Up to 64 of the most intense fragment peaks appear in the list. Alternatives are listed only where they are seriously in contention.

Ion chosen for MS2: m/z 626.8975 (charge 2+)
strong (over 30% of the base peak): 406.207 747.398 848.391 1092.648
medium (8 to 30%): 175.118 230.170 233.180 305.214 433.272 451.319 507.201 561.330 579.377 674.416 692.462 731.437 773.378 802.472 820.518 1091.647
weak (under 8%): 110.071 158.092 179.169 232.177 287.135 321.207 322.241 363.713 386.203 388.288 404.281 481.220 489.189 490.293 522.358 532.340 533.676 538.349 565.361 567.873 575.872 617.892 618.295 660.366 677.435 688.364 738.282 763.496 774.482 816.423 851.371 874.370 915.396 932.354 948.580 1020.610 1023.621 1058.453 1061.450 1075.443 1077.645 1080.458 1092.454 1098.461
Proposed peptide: (tmtpro)-QGALGAK(tmtpro) (prob. 0.99)
PTMs: a TMTpro tag on the N-terminus and a TMTpro tag on K7
Calculated mass: 1251.7796 Da
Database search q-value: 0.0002
Protein: Vitamin K-dependent protein S (Pros1, Q08761)
Protein positions: 458-464
Residues whose order the peaks leave open: none
Peaks accounted for: cleaved tag = 305.214, b1 = 433.272, y1 = 451.319, b2 = 490.293, y2 = 522.358, b3 = 561.330, y3 = 579.377, precursor-H2O++ = 617.892, b4 = 674.416, y4 = 692.462, b5 = 731.437, y5 = 763.496, a6 = 774.482, b6 = 802.472, y6 = 820.518

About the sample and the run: Sample origin: Mus musculus. Conditions of this sample: strain: C57BL/6J; genotype: wild type; mixed in run: ages 6, 15, 24 and 30 months. Cleavage enzyme: trypsin. Acquisition was done on Orbitrap Fusion Lumos.